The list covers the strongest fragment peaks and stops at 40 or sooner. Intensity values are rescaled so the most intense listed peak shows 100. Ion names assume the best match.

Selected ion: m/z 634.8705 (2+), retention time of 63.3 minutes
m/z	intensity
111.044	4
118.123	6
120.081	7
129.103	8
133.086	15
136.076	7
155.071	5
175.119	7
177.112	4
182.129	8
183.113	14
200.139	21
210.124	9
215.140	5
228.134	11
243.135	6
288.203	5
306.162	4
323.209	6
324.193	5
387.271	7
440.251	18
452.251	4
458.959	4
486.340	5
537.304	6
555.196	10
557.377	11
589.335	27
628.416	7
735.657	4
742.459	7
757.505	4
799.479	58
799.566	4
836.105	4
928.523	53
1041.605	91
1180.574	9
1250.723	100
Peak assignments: {"1041.605": "y10", "799.479": "y8", "928.523": "y9", "200.139": "a2", "228.134": "b2", "557.377": "y5", "210.124": "b2-18", "628.416": "y6", "742.459": "y7", "175.119": "y1", "387.271": "y3", "243.135": "int IE", "323.209": "b3-18", "324.193": "b3-17", "215.140": "int IE-28", "486.340": "y4", "288.203": "y2", "452.251": "b4-18"}
What it could be:
1. QVIEGNAAVVLR - almost certain
Calculated monoisotopic mass: 1267.7248 Da
Error: +1.3 ppm
Backbone bonds with an ion: 10 of 11
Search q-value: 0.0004
Source protein: NAD kinase (NADK, O95544)
Protein positions: 226-237
Measured neutral mass: 1267.726 Da

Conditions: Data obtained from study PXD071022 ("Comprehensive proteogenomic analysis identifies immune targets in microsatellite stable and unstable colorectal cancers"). The biological source of the sample is Homo sapiens. The sample: material: primary tumor tissue (colon); clinical group: colorectal adenocarcinoma; extract: HLA class I peptides (W6/32 immunoprecipitation). The experiment did not involve protease digestion of the sample. What were the spectra measured on? Orbitrap Ascend.